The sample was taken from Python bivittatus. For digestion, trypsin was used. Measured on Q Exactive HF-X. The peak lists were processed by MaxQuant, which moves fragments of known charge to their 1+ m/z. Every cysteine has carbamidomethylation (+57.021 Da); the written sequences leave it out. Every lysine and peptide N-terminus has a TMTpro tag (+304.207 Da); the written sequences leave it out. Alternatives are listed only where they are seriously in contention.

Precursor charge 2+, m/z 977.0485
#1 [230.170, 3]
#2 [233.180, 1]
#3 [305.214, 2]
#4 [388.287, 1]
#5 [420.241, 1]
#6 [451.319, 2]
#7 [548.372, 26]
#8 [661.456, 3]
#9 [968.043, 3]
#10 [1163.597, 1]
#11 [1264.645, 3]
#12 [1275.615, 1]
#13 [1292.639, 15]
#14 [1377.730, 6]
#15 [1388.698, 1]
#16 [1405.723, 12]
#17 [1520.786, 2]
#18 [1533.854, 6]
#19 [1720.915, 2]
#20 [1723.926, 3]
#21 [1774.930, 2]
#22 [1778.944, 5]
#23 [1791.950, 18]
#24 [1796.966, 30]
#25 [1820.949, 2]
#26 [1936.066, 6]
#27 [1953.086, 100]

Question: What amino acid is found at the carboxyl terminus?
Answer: Lysine [K].

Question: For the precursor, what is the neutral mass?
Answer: 1952.082 Da, from (m/z − 1.00728) × 2.

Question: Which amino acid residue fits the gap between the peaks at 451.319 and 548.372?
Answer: Peak-to-peak difference 97.053; matches proline (P), residue mass 97.053.

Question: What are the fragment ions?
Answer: 451.319 = y1 +K; 548.372 = y2 +P; 661.456 = y3 +I; 1533.854 = y12; 420.241 = b1 +D; 1163.597 = b9; 1292.639 = b10 +E; 1405.723 = b11 +I; 1275.615 = b10-17; 1388.698 = b11-17; 1264.645 = a10; 1377.730 = a11; 968.043 = p-18(2+); 1953.086 = p; 305.214 = intact tag

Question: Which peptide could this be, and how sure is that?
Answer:
1) DREGGSVASEIPK, probability 99%

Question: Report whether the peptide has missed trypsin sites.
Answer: n = 1; after R2.

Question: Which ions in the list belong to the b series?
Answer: b1, b9, b10 and b11.

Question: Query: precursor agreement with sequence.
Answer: Taking 977.0485 as the calculated m/z, the error equals 0.0 ppm.